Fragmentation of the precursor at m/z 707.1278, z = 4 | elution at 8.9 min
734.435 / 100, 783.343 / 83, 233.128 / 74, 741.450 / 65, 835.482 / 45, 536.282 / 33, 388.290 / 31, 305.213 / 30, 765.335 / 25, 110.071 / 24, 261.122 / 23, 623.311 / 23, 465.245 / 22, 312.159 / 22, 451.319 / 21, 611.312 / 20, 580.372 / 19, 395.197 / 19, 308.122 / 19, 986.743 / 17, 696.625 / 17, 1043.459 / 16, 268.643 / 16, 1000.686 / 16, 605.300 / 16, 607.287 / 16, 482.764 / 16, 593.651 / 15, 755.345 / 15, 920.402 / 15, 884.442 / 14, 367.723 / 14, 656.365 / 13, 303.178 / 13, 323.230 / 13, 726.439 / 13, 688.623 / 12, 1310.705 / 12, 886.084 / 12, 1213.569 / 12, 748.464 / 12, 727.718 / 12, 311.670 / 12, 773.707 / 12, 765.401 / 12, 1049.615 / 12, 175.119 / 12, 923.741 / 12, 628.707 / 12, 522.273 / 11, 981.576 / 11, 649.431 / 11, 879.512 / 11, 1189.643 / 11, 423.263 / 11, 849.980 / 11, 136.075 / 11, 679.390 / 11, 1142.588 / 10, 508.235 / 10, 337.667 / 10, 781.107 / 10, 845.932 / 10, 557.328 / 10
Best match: [TMTpro]-C[Carbamidomethyl]ASC[Carbamidomethyl]PYLGMPAFK[TMTpro]PGEK[TMTpro] (near certain, 99%)
Modifications: a TMTpro tag on the N-terminus, carbamidomethylation on C1, carbamidomethylation on C4, a TMTpro tag on K13 and a TMTpro tag on K17 | Calculated mass: 2824.4896 Da | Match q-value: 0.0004 | Protein match: Anamorsin (CIAPIN1, Q6FI81) | Protein positions: 285-301 | Organism: Homo sapiens | Observed mass: 2824.482 Da
Annotated peaks:
734.435 / 100 y4, 783.343 / 83 b4, 233.128 / 74 PY-CO internal, 741.450 / 65 y8^2+, 835.482 / 45 y10^2+, 536.282 / 33 b2, 388.290 / 31 none, 305.213 / 30 intact tag, 765.335 / 25 b4-H2O, 110.071 / 24 none, 261.122 / 23 PY internal, 623.311 / 23 b3, 465.245 / 22 b1, 312.159 / 22 none, 451.319 / 21 y1, 611.312 / 20 none, 580.372 / 19 none, 395.197 / 19 none, 308.122 / 19 none, 986.743 / 17 none, 696.625 / 17 none, 1043.459 / 16 b6, 268.643 / 16 none, 1000.686 / 16 none, 605.300 / 16 b3-H2O, 607.287 / 16 none, 482.764 / 16 none, 593.651 / 15 none, 755.345 / 15 a4, 920.402 / 15 none, 884.442 / 14 none, 367.723 / 14 y4^2+, 656.365 / 13 none, 303.178 / 13 none, 323.230 / 13 none, 726.439 / 13 none, 688.623 / 12 none, 1310.705 / 12 none, 886.084 / 12 none, 1213.569 / 12 b8, 748.464 / 12 PAFK[TMTpro] internal, 727.718 / 12 none, 311.670 / 12 none, 773.707 / 12 none, 765.401 / 12 none, 1049.615 / 12 none, 175.119 / 12 none, 923.741 / 12 none, 628.707 / 12 none, 522.273 / 11 none, 981.576 / 11 none, 649.431 / 11 none, 879.512 / 11 none, 1189.643 / 11 none, 423.263 / 11 none, 849.980 / 11 none, 136.075 / 11 immonium Y, 679.390 / 11 none, 1142.588 / 10 none, 508.235 / 10 none, 337.667 / 10 none, 781.107 / 10 none, 845.932 / 10 none, 557.328 / 10 y10^3+

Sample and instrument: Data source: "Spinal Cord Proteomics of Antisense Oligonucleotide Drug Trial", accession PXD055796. Sample source (organism): Homo sapiens. Sample details: run type: fraction series; material: spinal cord tissue; extract: high-pH reversed-phase peptide fraction; fraction: 28. The proteins underwent trypsin digestion. These are HCD spectra acquired on Orbitrap Astral.